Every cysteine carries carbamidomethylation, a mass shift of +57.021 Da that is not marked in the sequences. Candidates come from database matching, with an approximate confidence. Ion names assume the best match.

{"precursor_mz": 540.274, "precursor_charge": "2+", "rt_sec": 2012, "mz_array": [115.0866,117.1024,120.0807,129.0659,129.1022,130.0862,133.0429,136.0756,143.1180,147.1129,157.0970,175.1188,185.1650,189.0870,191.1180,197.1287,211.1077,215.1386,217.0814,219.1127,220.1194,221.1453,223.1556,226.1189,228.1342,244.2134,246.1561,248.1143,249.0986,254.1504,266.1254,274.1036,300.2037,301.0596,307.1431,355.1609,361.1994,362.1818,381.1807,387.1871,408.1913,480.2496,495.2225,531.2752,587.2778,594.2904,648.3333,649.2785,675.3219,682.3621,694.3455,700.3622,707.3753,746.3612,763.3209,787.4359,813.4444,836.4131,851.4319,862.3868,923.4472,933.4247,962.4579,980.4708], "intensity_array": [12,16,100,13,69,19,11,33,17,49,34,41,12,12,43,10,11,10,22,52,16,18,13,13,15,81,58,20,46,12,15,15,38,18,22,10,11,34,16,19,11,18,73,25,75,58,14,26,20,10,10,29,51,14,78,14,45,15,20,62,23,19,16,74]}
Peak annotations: {"y1 +K": 147.1129, "y2 +C": 307.1431, "y3 +T": 408.1913, "y4 +S": 495.2225, "y5 +V": 594.2904, "y6 +L": 707.3753, "y7 +E": 836.4131, "y8 +S": 923.4472, "y9 +G": 980.4708, "b2 +VG": 157.0970, "b9": 933.4247, "y1-NH3": 130.0862, "y9-H2O": 962.4579, "b3-H2O": 226.1189, "b4-H2O": 355.1609, "a2": 129.1022, "GSE internal": 274.1036, "GSEL internal": 387.1871, "imm(C(cam))": 133.0429}
Assignment: VGSELVSTCK - 99%
Mods: only the fixed ones | Elemental formula: C44H78N12O17S | Calculated monoisotopic mass: 1078.5329 Da | Matched intensity: 32% | From protein: Coronin (EHI_083590, C4M943) | Protein positions: 184-193 | Protein's organism: Entamoeba histolytica | Stretches of unproven order: none

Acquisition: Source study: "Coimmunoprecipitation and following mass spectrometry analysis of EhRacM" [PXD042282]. The biological material was derived from Entamoeba histolytica HM-1:IMSS. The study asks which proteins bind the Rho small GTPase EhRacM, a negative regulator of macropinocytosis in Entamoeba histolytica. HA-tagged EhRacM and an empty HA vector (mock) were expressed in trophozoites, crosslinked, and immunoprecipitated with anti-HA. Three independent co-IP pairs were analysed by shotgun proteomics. Experimental condition: strain: HM-1:IMSS; material: trophozoites; genotype: HA-EhRacM overexpression; treatment: DSP crosslinking; medium: BIS medium; extract: anti-HA co-immunoprecipitation eluate. The proteins had been digested by trypsin. Measured on Orbitrap Fusion Lumos.